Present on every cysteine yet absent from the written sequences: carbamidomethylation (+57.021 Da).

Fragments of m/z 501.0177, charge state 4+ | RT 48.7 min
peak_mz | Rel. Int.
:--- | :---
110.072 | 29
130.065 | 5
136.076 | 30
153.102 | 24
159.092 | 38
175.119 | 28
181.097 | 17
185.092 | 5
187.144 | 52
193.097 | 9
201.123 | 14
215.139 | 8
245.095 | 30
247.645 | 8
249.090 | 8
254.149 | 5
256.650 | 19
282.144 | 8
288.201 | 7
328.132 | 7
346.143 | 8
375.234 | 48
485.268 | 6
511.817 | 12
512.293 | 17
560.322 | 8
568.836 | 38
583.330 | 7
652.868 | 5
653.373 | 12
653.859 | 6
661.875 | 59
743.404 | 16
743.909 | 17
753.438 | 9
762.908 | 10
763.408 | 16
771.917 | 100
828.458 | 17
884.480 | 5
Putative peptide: PM(+15.99)TLGYWNIRGLAHSIR
Est. probability: 0.99
Alternative assignments: none close
Formula: C90H141N27O23S; Bonds covered: 13 of 16; Species: Homo sapiens
Annotation: 771.917 [y13^2] | 661.875 [y11^2] | 187.144 [int. TL-CO] | 375.234 [y3] | 568.836 [y10^2] | 159.092 [imm(W)] | 245.095 [b2] | 136.076 [imm(Y)] | 110.072 [imm(H)] | 175.119 [y1] | 256.650 [y4^2] | 743.909 [y12^2 M+1] | 512.293 [y4] | 828.458 [y14^2] | 181.097 [b2-CH4SO] | 743.404 [y12^2] | 763.408 [y13-NH3^2] | 201.123 [int. SI] | 511.817 [y9^2] | 762.908 [y13-H2O^2] | 753.438 [y7] | 249.090 [int. M(+15.99)T] | 560.322 [y10-NH3^2] | 282.144 [b3-CH4SO] | 215.139 [int. TL] | 346.143 [b3] | 247.645 [y4-H2O^2] | 288.201 [y2] | 328.132 [b3-H2O] | 583.330 [y5] | 652.868 [y11-H2O^2]

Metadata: Organism: Homo sapiens. Digestion protease: trypsin. Spectra were acquired by HCD fragmentation.